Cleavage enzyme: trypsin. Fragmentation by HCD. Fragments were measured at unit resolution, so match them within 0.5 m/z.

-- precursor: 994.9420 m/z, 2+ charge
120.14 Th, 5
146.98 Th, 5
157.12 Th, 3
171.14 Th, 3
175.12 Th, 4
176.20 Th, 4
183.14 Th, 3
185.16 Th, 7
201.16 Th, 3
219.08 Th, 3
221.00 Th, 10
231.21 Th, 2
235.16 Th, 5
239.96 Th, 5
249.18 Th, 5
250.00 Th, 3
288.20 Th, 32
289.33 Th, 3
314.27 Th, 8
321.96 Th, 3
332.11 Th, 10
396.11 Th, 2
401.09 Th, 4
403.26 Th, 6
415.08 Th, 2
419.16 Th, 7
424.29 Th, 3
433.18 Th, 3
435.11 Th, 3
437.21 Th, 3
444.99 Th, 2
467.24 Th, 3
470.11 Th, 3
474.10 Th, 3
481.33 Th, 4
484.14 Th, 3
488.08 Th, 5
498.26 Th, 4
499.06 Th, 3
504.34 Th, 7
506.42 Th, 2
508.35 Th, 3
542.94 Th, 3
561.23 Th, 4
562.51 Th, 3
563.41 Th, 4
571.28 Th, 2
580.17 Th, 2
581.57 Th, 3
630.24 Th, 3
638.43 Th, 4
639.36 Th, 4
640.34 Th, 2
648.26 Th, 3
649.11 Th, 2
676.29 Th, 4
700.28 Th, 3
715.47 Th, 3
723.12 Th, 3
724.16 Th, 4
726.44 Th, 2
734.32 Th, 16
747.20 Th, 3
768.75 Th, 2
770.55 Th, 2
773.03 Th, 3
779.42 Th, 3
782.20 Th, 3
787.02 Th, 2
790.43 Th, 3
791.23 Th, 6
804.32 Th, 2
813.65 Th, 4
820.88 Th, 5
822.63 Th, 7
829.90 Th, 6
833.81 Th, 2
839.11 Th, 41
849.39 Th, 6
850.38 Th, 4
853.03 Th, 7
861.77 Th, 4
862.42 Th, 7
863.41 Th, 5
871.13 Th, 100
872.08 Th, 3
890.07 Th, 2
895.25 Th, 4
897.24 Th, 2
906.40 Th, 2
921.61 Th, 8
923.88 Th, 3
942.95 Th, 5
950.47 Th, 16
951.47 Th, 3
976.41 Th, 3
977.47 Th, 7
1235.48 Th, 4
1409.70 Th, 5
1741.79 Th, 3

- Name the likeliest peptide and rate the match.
  FTPSM(+15.99)SSGLDTDTETDLR
Match confidence: 0.99
Close rivals: -

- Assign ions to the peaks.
  175.12,y(1)
288.20,y(2)
403.26,y(3)
504.34,y(4)
734.32,y(6)
849.39,y(7)
950.47,y(8)
1409.70,y(13)
871.13,y(16) 2+
249.18,b(2)
433.18,b(4)
157.12,y(1)-H2O
231.21,b(2)-H2O
906.40,b(9)-H2O
221.00,a(2)
951.47,y(8) isotope

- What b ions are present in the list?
  b2 and b4.

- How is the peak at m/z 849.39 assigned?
  Peak m/z 849.39 -> y(7): the last 7 residues (DTETDLR), charge 1+.

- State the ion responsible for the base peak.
  m/z 871.13 represents y(16) 2+, namely the last 16 residues (PSMSSGLDTDTETDLR), charge 2+.

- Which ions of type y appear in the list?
  y1, y2, y3, y4, y6, y7, y8, y13 and y16.